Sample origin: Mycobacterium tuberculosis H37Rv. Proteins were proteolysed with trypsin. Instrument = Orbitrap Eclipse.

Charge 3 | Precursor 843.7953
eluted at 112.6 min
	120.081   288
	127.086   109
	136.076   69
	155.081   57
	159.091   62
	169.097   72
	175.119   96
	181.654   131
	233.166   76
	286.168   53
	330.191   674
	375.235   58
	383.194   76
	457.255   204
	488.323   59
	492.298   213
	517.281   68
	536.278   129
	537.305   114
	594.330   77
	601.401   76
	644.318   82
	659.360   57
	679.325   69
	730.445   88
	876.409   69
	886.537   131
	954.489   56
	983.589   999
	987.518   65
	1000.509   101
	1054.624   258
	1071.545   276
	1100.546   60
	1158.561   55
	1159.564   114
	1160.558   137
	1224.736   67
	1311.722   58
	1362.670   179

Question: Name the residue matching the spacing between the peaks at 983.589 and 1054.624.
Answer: The gap comes to 71.035. The residue that fits is alanine (A), residue mass 71.037.

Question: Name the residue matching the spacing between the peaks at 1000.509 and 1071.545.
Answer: The residue mass of alanine (A) is 71.037, which matches the gap of 71.036.

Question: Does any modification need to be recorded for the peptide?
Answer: None to report.

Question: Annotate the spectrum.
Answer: y1 at 175.119, y3 at 375.235, y4 at 488.323, y5 at 601.401, y6 at 730.445, y8 at 886.537, y9 at 983.589, y9^2 at 492.298, y10 at 1054.624, y12 at 1224.736, b2 at 169.097, b6 at 537.305, b7 at 594.330, b11 at 1000.509, b12 at 1071.545, b15 at 1362.670, int GP-CO at 127.086, int GP at 155.081, int PGVE at 383.194, imm F at 120.081

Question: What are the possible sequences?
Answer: APSPALGPPPDAFSGIAPGVEIISIR 0.99

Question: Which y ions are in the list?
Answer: y1, y3, y4, y5, y6, y8, y9, y10 and y12.

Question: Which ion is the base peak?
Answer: At m/z 983.589: y9, corresponding to the last 9 residues (PGVEIISIR), charge 1+.

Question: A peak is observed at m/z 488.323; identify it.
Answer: m/z 488.323 is labelled y4, which refers to the last 4 residues (ISIR), charge 1+.